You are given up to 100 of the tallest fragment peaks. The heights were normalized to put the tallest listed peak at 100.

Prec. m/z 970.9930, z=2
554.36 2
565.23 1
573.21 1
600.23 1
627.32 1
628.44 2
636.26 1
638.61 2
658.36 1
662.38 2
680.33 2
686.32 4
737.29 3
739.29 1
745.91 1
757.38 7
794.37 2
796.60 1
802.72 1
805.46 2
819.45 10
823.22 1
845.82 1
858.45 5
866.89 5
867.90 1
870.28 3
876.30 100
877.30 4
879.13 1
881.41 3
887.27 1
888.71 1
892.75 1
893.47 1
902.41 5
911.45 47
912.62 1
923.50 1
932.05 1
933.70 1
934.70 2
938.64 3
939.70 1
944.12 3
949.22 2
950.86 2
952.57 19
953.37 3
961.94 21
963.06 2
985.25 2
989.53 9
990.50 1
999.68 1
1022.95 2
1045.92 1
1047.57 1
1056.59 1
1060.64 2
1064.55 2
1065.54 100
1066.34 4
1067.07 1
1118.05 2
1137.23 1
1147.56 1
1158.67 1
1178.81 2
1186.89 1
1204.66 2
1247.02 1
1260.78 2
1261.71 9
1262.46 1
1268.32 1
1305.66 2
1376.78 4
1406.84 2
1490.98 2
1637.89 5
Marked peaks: 737.29 (b_5) | 858.45 (y_9-H2O) | 876.30 (y_9) | 877.30 (y_9 M+1) | 881.41 (b_7) | 952.57 (b_8) | 961.94 (precursor-H2O²⁺) | 989.53 (y_10) | 990.50 (y_10 M+1) | 1060.64 (y_11) | 1065.54 (b_9) | 1204.66 (y_13) | 1261.71 (b_11) | 1376.78 (b_12) | 1490.98 (b_14) | 1637.89 (b_15)
Interpretation: (tmt)-SSMTTGSALPVDGGFLAT (prob. 0.99)
Formula: C81[13C]4H138N19[15N]O29S
Backbone bonds with an ion: 8 of 17
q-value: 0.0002
From protein: L-xylulose reductase (Dcxr, Q920P0)
Protein's organism: Rattus norvegicus
Measured neutral mass: 1939.971 Da
Residues the ladder does not order: S1-T5, G6-S7, P10-V11, L16-T18

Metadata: Sampled organism(s): Rattus norvegicus. Rats were fed a choline-deficient L-amino acid-defined (CDAA) diet with cholesterol to induce NASH or a choline-supplemented (CSAA) control diet, and liver and plasma were profiled by TMT proteomics at 12 weeks to find fibrosis-predictive plasma biomarkers. Healthy and diseased animals were distributed equally across TMT plexes, and the results were integrated with liver RNA-Seq and histology. Experimental condition: strain: Han Wistar (RjHan:WI); time: 12 weeks on diet; diet: CDAA and CSAA animals mixed in one TMT plex. The digest was prepared with trypsin. The fragmentation method was CID, and the measurements were made on Orbitrap Fusion Lumos. Fragment m/z values are accurate only to about 0.5.